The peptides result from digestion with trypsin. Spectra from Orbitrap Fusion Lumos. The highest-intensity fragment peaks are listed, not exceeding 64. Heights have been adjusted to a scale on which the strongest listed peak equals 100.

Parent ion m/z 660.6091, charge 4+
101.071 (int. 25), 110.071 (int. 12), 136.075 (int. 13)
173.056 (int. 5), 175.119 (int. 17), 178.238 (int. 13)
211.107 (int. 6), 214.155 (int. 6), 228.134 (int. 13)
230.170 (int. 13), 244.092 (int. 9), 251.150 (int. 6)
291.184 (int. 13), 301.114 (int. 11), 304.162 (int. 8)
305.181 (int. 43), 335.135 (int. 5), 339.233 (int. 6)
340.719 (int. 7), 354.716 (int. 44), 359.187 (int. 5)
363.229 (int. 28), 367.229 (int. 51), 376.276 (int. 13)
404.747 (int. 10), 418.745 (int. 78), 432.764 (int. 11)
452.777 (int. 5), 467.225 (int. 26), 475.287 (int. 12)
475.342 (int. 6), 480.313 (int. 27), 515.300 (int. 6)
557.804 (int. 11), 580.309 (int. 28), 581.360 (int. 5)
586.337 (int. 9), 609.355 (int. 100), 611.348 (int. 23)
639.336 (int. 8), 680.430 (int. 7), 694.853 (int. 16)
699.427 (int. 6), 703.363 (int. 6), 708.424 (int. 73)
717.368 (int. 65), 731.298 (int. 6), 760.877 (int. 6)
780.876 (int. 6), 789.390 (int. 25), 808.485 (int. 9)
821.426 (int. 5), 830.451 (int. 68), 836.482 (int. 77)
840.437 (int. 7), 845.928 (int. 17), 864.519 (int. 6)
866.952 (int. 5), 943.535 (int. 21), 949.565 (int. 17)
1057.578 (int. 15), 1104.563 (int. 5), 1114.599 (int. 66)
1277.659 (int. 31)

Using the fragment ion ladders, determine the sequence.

Since the precursor at m/z 660.6091 has charge 4+, its neutral mass is 2638.407 Da.

Here is the y series, read from the C-terminus and starting from water plus a proton (19.018):
y1 175.119: +156.101 = R
y2 304.162: +129.043 = E
y3 467.225: +163.063 = Y
y4 580.309: +113.084 = L/I
y5 717.368: +137.059 = H
y6 830.451: +113.083 = L/I
y7 943.535: +113.084 = L/I
y8 1057.578: +114.043 = N
y9 1114.599: +57.021 = G
y10 1277.659: +163.060 = Y
From the last y ion up to MH+: 1361.76 = a gap, left open

Here is the b series, read from the N-terminus and starting from a proton (1.007):
b1 367.229: +366.222 = H with the terminal +229.16
b2 480.313: +113.084 = L/I
b3 609.355: +129.042 = E
b4 708.424: +99.069 = V
b5 836.482: +128.058 = Q
b6 949.565: +113.083 = L/I

b 949.565 plus y 1277.659 differs from the neutral mass plus two protons by 413.20 = a gap, left open

Partial sequence: (+229.16)-HLEVQL<413.20>YGNLLHLYER. L is written for L/I.

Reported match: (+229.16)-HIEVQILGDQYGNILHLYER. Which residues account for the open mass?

LGDQ weighs 413.191, for the gap of 413.20.
Whole peptide: calculated 2638.407 Da, measured 2638.407.

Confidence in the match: 99%
Peak annotations:
y1	175.119
y2	304.162
y3	467.225
y4	580.309
y5	717.368
y5²⁺	359.187
y6	830.451
y7	943.535
y8	1057.578
y9	1114.599
y9²⁺	557.804
y10	1277.659
y10²⁺	639.336
y11²⁺	703.363
y12²⁺	760.877
y13²⁺	789.390
y14²⁺	845.928
b1	367.229
b2	480.313
b3	609.355
b3²⁺	305.181
b4	708.424
b4²⁺	354.716
b5	836.482
b5²⁺	418.745
b6	949.565
b6²⁺	475.287
y11-NH3²⁺	694.853
y13-NH3²⁺	780.876
b13-NH3²⁺	840.437
a1	339.233
a3	581.360
a4	680.430
a5	808.485
internal GD	173.056
internal VQ	228.134
internal DQ	244.092
internal LH	251.150
internal GDQ	301.114
internal YGN	335.135
imm. Q	101.071
imm. H	110.071
imm. Y	136.075
cleaved tag	230.170